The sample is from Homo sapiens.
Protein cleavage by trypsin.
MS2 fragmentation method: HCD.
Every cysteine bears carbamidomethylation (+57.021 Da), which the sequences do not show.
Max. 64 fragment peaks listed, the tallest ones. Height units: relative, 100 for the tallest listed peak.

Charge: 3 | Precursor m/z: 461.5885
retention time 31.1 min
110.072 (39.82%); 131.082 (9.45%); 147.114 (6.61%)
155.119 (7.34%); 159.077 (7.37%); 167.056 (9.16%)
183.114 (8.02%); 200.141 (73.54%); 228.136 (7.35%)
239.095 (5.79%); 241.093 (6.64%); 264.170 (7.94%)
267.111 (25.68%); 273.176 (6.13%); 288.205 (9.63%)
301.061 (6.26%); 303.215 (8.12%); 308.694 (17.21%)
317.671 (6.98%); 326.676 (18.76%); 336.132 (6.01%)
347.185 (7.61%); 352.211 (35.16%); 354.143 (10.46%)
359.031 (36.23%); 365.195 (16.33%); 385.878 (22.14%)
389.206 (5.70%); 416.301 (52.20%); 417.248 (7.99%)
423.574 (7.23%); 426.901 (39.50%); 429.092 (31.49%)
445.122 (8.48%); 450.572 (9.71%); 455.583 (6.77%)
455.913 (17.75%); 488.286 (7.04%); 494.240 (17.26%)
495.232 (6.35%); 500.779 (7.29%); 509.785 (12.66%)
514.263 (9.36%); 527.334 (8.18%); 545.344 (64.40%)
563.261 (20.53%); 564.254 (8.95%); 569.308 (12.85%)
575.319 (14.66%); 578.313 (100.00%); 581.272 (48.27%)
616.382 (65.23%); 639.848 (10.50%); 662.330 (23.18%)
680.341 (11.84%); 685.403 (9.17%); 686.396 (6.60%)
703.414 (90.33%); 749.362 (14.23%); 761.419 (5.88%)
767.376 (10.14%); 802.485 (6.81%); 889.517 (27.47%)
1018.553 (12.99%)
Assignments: 147.114: y1; 303.215: y2; 416.301: y3; 545.344: y4; 273.176: y4^2; 616.382: y5; 308.694: y5^2; 703.414: y6; 352.211: y6^2; 802.485: y7; 889.517: y8; 1018.553: y9; 509.785: y9^2; 578.313: y10^2; 385.878: y10^3; 423.574: y11^3; 228.136: b2; 365.195: b3; 494.240: b4; 581.272: b5; 680.341: b6; 767.376: b7; 527.334: y4-18; 685.403: y6-18; 500.779: y9-18^2; 569.308: y10-18^2; 347.185: b3-18; 563.261: b5-18; 662.330: b6-18; 749.362: b7-18; 200.141: a2; 455.583: precursor-18^3; 455.913: precursor-17^3; 131.082: int(SA-28); 159.077: int(SA); 267.111: int(HE); 336.132: int(HES-18); 354.143: int(HES); 110.072: H immonium
Leading candidate: NIHESVSAQ(deam)IRK (prob. 0.99)
Modifications: deamidation on Q9 | Intensity explained: 76% | Cleavages seen: 11 of 11 | From protein: Calcium/calmodulin-dependent protein kinase type 1D (CAMK1D, Q8IU85) | Observed mass: 1381.744 Da